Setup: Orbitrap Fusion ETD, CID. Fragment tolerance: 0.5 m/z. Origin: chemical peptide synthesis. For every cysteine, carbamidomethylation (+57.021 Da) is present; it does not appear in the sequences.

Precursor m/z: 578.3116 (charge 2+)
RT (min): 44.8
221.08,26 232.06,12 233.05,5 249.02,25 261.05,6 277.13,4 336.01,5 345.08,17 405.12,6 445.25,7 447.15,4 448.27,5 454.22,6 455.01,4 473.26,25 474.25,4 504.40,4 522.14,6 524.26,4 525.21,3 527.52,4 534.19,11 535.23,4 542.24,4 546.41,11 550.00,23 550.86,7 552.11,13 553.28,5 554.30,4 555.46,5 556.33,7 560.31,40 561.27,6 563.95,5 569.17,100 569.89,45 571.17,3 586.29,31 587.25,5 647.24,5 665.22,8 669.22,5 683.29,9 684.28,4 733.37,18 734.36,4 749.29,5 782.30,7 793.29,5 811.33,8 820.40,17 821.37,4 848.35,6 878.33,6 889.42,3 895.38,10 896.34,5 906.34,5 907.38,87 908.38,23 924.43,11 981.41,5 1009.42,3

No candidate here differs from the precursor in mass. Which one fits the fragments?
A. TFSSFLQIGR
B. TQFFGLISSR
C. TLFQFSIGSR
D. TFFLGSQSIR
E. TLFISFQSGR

It is A, TFSSFLQIGR. Matched b and y fragment ions: 16 for A, 3 for B, 2 for C, 6 for D and 5 for E.

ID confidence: firm, 99%
Assigned peaks: a2 = 221.08 | y2 = 232.06 | b2 = 249.02 | b3 = 336.01 | y3 = 345.08 | b4-H2O = 405.12 | y8++ = 454.22 | y4 = 473.26 | y4 iso1 = 474.25 | b5-H2O = 552.11 | b5-H2O iso1 = 553.28 | prec-H2O++ = 569.17 | y5 = 586.29 | y5 iso1 = 587.25 | b6-H2O = 665.22 | b6 = 683.29 | b6 iso1 = 684.28 | y6 = 733.37 | y6 iso1 = 734.36 | b7-H2O = 793.29 | b7 = 811.33 | y7 = 820.40 | y7 iso1 = 821.37 | y8-H2O = 889.42 | b8-H2O = 906.34 | y8 = 907.38 | y8 iso1 = 908.38 | b8 = 924.43 | b9 = 981.41